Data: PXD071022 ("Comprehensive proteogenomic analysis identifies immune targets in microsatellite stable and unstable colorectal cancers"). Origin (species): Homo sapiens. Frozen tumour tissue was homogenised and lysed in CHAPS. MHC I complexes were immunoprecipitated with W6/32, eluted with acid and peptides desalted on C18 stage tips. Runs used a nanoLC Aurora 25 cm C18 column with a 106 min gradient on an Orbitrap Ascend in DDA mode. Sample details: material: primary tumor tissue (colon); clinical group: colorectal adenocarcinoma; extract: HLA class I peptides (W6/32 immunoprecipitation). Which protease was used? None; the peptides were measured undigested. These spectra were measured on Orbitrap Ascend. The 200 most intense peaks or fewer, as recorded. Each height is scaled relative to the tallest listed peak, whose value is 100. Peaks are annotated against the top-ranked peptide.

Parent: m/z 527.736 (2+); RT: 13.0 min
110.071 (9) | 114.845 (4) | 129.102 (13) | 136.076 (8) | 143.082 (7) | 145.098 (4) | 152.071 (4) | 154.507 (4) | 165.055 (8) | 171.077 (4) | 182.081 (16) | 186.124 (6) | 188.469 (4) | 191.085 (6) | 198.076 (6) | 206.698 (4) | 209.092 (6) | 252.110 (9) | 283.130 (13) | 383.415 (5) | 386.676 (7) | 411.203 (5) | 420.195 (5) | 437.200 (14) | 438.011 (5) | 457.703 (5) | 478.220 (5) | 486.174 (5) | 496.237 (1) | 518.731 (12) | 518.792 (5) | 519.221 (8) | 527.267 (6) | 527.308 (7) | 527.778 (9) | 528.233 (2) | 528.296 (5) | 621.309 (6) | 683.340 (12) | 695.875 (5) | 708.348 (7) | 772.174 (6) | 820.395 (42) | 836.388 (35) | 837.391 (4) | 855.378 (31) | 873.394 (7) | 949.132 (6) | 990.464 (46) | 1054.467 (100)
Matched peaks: y(1) = 182.081, y(2) = 283.130, y(6) = 683.340, y(7) = 820.395, b(4) = 486.174, b(7)²⁺ = 386.676, b(8) = 873.394, b(8)²⁺ = 437.200, b(2)-CH4SO = 171.077, b(7)-CH4SO = 708.348, b(8)-H2O = 855.378, parent-H2O²⁺ = 518.731, parent-NH3²⁺ = 519.221, parent = 1054.467, H immonium = 110.071, Y immonium = 136.076
Peptide: SM(ox)HNKSATY (99%)
Mods: oxidation on M2
Chemical formula: C43H67N13O16S
Intensity explained: 53%
Neutral mass: 1053.457 Da
Order taken from the database: S1-M2, K5-A7